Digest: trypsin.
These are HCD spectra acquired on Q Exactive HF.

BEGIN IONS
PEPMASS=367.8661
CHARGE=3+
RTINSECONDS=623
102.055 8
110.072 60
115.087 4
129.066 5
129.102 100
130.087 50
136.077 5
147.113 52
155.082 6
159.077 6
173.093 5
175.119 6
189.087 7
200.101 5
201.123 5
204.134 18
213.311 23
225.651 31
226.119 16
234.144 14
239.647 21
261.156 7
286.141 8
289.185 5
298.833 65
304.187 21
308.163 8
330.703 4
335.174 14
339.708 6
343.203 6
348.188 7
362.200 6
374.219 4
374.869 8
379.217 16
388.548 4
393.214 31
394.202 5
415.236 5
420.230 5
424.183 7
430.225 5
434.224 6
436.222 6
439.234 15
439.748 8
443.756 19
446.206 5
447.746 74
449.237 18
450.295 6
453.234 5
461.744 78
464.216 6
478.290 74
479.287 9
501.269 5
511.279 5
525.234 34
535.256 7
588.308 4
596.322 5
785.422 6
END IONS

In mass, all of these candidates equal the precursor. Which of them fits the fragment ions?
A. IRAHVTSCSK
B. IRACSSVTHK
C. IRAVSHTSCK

A = IRAHVTSCSK. Looking at matched b and y ions, we get 8 for A, 1 for B and 1 for C.

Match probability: 95%
What each peak is:
147.113	y1+
234.144	y2+
424.183	y4+
525.234	y5+
478.290	b4+
239.647	b4++
289.185	b5++
339.708	b6++
129.102	y1-H2O+
130.087	y1-NH3+
330.703	b6-H2O++
374.219	b7-H2O++
450.295	a4+
110.072	imm(H)